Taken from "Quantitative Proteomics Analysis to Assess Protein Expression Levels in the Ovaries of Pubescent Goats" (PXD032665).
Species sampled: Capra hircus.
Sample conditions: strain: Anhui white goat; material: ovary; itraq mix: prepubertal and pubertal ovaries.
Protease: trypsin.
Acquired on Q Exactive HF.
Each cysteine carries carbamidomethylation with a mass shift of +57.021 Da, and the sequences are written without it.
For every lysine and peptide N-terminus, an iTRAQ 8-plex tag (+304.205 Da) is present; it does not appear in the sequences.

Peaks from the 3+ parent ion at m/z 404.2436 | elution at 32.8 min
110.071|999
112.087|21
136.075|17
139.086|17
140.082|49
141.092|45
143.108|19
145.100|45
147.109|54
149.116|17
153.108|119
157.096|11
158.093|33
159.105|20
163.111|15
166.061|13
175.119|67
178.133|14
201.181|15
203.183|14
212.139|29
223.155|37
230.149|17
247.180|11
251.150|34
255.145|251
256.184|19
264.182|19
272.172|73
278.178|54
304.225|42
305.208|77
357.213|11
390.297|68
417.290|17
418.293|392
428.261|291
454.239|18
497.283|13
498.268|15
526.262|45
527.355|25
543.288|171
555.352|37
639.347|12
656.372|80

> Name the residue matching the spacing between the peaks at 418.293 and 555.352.
The difference is 137.059, which corresponds to histidine (H), residue mass 137.059.

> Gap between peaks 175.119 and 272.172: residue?
The separation is 97.053, consistent with proline (P) at residue mass 97.053.

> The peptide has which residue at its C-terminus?
Arginine [R].

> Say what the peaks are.
- 110.071: imm. H
- 112.087: imm. R-NH3
- 157.096: internal-GV
- 158.093: y1-NH3
- 175.119: y1
- 223.155: internal-HL-CO
- 251.150: internal-HL
- 255.145: y2-NH3
- 272.172: y2
- 278.178: b2 2+
- 390.297: a1
- 418.293: b1
- 428.261: y4
- 526.262: y5-NH3
- 527.355: a2
- 543.288: y5
- 555.352: b2
- 639.347: y6-NH3
- 656.372: y6

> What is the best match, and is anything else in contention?
LHLN(deam)GVPR - 99%

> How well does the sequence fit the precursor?
Theoretical m/z 404.2452; mass error -3.9 ppm.

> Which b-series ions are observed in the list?
b1 and b2.

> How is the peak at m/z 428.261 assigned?
m/z 428.261: y4, the last 4 residues (GVPR), charge 1+.